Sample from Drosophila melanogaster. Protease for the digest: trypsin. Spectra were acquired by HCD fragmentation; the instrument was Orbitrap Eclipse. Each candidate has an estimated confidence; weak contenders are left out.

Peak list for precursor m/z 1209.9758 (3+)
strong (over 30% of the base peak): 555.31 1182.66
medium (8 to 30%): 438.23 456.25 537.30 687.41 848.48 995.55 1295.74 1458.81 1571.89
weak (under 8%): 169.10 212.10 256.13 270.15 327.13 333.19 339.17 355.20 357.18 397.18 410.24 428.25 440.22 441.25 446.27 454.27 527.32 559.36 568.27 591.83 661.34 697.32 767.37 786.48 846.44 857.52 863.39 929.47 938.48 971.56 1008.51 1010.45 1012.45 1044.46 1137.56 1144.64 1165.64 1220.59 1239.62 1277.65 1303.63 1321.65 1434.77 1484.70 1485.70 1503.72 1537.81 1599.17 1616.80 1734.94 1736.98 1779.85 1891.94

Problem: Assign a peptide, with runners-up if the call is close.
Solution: TPASVVPPVFPNDLQETTYLYIPNNAVGAIIGTR
Probability: 0.99

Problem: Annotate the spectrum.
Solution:
  169.10 internal PA
  212.10 internal PN
  256.13 internal PAS
  270.15 b3
  327.13 internal PND
  333.19 y3
  339.17 b4-H2O
  355.20 internal PASV
  357.18 b4
  397.18 internal PNNA
  428.25 a5
  438.23 b5-H2O
  440.22 internal YLY
  441.25 internal PPVF
  446.27 y4
  454.27 internal PASVV
  456.25 b5
  527.32 a6
  537.30 b6-H2O
  555.31 b6
  559.36 y5
  568.27 internal PNDLQ
  591.83 y12²⁺
  687.41 y7
  697.32 internal PNDLQE
  786.48 y8
  848.48 b9
  857.52 y9
  971.56 y10
  995.55 b10
  1165.64 y12-NH3
  1182.66 y12
  1295.74 y13
  1434.77 b14
  1458.81 y14
  1571.89 y15
  1734.94 y16

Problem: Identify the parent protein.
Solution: IGF-II mRNA-binding protein, isoform L (Imp, M9NF14), residues 353 to 386.